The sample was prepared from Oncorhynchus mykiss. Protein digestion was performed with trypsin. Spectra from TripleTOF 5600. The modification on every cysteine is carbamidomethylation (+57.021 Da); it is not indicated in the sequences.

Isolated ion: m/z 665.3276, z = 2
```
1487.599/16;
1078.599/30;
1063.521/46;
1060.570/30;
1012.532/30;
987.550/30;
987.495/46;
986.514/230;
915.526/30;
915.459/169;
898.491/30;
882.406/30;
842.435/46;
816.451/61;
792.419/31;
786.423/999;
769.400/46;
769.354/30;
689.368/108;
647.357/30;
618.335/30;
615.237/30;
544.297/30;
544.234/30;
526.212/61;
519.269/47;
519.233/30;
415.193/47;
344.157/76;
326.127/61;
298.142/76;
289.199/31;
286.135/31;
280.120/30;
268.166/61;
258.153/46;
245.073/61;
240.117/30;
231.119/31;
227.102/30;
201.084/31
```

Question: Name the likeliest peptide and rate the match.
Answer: EDVAEPAVCALR [99%]

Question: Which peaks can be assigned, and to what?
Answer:
- internal AE, 201.08
- internal EP, 227.10
- b(2), 245.07
- internal PAV, 268.17
- internal DVA, 286.14
- b(3)-H2O, 326.13
- y(4), 519.27
- b(5)-H2O, 526.21
- b(5), 544.23
- y(5), 618.34
- y(6), 689.37
- y(7)-NH3, 769.40
- y(7), 786.42
- y(8), 915.46
- y(9), 986.51

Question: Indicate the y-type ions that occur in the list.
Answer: y4, y5, y6, y7, y8 and y9.

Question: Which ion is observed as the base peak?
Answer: Assignment for m/z 786.423: y(7), i.e. the last 7 residues (PAVCALR), charge 1+.

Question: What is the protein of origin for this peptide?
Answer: Uncharacterized protein (GSONMT00075425001, A0A060WHH8), residues 532 to 543 (not unique: other genes encoding it, 16).